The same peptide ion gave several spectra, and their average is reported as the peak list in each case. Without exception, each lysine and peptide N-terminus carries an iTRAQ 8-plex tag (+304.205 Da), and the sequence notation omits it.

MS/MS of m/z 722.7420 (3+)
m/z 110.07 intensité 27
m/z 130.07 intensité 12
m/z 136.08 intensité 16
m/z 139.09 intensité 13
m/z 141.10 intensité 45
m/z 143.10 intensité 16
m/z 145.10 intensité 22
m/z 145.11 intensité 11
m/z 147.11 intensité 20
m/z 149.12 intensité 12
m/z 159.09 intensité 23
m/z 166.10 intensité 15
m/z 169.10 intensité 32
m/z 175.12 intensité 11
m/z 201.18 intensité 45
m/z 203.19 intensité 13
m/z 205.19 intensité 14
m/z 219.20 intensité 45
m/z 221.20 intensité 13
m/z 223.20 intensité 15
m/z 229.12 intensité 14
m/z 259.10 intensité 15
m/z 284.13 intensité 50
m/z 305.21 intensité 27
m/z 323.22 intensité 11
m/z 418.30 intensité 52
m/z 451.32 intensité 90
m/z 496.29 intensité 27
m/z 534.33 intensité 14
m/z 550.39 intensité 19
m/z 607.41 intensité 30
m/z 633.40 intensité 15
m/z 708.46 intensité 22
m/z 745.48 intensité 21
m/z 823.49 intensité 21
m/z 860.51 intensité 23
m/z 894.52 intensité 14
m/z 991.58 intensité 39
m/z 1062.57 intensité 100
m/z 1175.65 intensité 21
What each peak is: y1 (451.32), y2 (550.39), y3 (607.41), y4 (708.46), y5 (823.49), y6 (894.52), y7 (991.58), y7++ (496.29), b1 (418.30), b4 (745.48), b5 (860.51), b7 (1062.57), b8 (1175.65), internal PA-CO (141.10), internal PA (169.10), internal LD (229.12), internal PAD (284.13), cleaved tag (305.21)
Candidates: {"IDVLDSDIPADTGVK": "99%"}
Modified residues: only the fixed ones
Elemental formula: C81[13C]14H160N22[15N]2O32
Theoretical neutral mass: 2165.2041 Da
Explained intensity: 62%
From protein: Uncharacterized protein YfeY (yfeY, P76537)
Residues: 107-121
Taxon: Escherichia coli
Order not shown by the fragments: D2-L4, S6-D7

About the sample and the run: The specimen is from Escherichia coli. The method of fragmentation was HCD.